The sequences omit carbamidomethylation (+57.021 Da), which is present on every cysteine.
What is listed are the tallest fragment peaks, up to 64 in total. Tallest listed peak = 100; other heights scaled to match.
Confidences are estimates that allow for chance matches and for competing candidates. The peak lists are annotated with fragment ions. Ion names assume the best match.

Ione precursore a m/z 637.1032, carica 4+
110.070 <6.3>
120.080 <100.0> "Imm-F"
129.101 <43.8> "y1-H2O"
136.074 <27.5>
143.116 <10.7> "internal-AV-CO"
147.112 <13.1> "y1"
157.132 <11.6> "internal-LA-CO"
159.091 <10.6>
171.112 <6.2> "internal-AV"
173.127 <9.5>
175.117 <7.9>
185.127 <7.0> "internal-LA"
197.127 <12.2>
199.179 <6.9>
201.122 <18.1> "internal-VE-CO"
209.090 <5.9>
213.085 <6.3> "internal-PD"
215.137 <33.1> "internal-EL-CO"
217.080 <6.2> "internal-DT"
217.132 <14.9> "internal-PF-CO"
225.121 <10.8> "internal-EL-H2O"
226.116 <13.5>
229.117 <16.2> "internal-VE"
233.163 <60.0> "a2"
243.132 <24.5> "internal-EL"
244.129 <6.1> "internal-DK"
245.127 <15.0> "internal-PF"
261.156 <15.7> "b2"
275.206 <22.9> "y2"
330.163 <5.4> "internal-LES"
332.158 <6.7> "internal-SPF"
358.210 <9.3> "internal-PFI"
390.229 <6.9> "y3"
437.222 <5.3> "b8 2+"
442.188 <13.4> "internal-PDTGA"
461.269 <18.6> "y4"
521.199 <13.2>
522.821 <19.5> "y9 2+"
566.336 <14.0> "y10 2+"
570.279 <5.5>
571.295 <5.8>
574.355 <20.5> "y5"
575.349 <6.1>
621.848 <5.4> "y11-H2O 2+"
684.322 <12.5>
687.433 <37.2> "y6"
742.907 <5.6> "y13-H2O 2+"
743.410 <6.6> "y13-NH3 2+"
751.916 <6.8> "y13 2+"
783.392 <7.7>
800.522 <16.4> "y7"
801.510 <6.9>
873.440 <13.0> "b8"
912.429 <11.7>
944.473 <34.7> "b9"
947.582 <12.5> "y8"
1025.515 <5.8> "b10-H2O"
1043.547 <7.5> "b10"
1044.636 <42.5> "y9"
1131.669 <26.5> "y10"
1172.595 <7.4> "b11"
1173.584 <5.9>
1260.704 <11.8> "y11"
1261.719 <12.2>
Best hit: FINKPDTGAVELESPFILLADKK - 0.99
Modifications: none; Elemental formula: C118H189N27O35; Precursor error: -0.1 ppm; Backbone bonds with an ion: 16 of 22; Neutral mass: 2544.384 Da; Cleavage: one end was not made by the enzyme

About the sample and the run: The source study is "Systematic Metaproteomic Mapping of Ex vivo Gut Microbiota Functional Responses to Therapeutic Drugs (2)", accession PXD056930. Experimental condition: organism: human gut metagenome; material: feces (ex vivo cultured gut microbiota). The enzyme used for digestion was trypsin. Measured on Orbitrap Exploris 480 (HCD).